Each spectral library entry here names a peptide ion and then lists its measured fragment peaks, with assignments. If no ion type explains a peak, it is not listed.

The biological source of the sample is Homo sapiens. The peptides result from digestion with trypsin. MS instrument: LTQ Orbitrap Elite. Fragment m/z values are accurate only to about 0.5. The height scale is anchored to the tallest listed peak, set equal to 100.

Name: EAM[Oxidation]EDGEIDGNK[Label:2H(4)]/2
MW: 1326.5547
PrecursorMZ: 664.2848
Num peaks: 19
322.2 25 y_3
330.0 53 b_3-H2O
420.1 10 y_4-NH3
437.2 87 y_4
438.1 13 y_4 M+1
550.2 72 y_5
564.2 66 y_10²⁺
574.1 49 b_5-H2O
655.1 100 parent-H2O²⁺
736.3 62 y_7
737.3 21 y_7 M+1
760.2 62 b_7-H2O
761.2 11 b_7-H2O M+1
851.3 41 y_8
852.4 19 y_8 M+1
873.2 31 b_8-H2O
963.4 10 y_9-NH3
980.4 40 y_9
981.3 17 y_9 M+1
Confidence in the match: very strong